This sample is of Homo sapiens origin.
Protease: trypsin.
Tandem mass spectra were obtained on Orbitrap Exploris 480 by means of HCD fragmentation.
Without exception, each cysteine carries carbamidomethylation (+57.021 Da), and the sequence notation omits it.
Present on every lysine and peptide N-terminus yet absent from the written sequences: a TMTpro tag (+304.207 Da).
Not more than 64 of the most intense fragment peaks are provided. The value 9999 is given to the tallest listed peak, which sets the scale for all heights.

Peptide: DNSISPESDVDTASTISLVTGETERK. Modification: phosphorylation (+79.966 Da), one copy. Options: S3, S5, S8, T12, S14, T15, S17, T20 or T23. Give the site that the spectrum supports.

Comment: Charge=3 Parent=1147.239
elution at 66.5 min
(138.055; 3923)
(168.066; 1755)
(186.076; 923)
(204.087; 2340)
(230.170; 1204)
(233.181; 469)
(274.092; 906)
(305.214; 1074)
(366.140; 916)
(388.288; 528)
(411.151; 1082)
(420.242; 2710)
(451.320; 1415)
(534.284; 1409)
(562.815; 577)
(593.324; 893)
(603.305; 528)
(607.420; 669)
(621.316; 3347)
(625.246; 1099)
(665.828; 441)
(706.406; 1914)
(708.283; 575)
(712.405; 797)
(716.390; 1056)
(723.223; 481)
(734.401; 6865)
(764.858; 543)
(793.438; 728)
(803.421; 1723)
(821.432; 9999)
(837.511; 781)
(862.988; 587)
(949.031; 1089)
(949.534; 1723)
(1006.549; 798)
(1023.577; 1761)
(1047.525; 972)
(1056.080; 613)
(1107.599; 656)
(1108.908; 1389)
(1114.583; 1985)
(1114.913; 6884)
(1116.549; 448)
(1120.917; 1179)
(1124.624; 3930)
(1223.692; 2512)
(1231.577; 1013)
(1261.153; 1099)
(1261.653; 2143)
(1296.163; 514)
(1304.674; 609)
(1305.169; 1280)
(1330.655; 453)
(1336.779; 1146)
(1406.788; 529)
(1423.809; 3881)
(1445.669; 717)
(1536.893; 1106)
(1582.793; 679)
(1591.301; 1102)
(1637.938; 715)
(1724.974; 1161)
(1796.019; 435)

The modification lies on S8, hence DNSISPES(ph)DVDTASTISLVTGETERK. The ion evidence from b5+ at 821.432 and b7+ at 1047.525 matches a modified S8 and not a modification on S5. The signal assigned to y15++ at 949.031 and y17++ at 1056.080 is compatible with S8 and not with T12. The fragment evidence, b3+ at 621.316, b4+ at 734.401 and b5+ at 821.432, agrees with S8 but not with S3.

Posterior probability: 99%
Assigned peaks: y1+ (451.320); y2+ (607.420); y4+ (837.511); y6+ (1023.577); y7+ (1124.624); y7++ (562.815); y8+ (1223.692); y9+ (1336.779); y10+ (1423.809); y10++ (712.405); y11+ (1536.893); y12+ (1637.938); y13+ (1724.974); y13++ (862.988); y14+ (1796.019); y15++ (949.031); y16++ (1006.549); y17++ (1056.080); b1+ (420.242); b2+ (534.284); b3+ (621.316); b4+ (734.401); b5+ (821.432); b7+ (1047.525); y5-NH3+ (949.534); y7-NH3+ (1107.599); y10-NH3+ (1406.788); y21-H3PO4++ (1261.153); y22-H3PO4++ (1304.674); b3-H2O+ (603.305); b4-H2O+ (716.390); b5-H2O+ (803.421); b8-H3PO4+ (1116.549); b9-H3PO4+ (1231.577); b10-H3PO4+ (1330.655); b11-H3PO4+ (1445.669); a3+ (593.324); a4+ (706.406); a5+ (793.438); precursor-H3PO4+++ (1114.583); int(PES(ph)DVD) (723.223); whole tag (305.214); precursor-H3PO4+++ isotope (1114.913); y21-H3PO4++ isotope (1261.653); y22-H3PO4++ isotope (1305.169)